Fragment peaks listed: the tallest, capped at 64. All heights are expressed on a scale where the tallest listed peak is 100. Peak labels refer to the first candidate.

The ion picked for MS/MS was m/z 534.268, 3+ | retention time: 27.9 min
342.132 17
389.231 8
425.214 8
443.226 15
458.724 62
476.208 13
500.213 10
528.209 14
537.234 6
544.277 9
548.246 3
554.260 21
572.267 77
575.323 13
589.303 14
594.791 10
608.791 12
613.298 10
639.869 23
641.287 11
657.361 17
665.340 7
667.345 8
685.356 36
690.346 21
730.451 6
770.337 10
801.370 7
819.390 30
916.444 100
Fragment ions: 342.132 = int PED | 425.214 = b4-H2O | 443.226 = b4 | 458.724 = y7²⁺ | 528.209 = int PEDW | 544.277 = a5 | 554.260 = b5-H2O | 572.267 = b5 | 575.323 = y4 | 657.361 = a6 | 667.345 = b6-H2O | 685.356 = b6 | 690.346 = y5 | 770.337 = int PEDWLE | 801.370 = y6-H2O | 819.390 = y6 | 916.444 = y7
Peptide: KGQEEIPEDWLEK
P(correct): 99%
Alternatives: none in contention
Modifications: none; Chemical formula: C71H109N17O25; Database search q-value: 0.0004

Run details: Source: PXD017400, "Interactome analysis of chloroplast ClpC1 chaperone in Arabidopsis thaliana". The sample material stems from Arabidopsis thaliana. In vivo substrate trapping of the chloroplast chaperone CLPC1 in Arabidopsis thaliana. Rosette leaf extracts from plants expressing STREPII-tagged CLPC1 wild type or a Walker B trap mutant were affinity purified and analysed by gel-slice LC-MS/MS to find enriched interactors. Experimental condition: material: rosette leaf, StrepTactin affinity eluate. Cleaved with trypsin. Measurements were performed with Q Exactive as the instrument.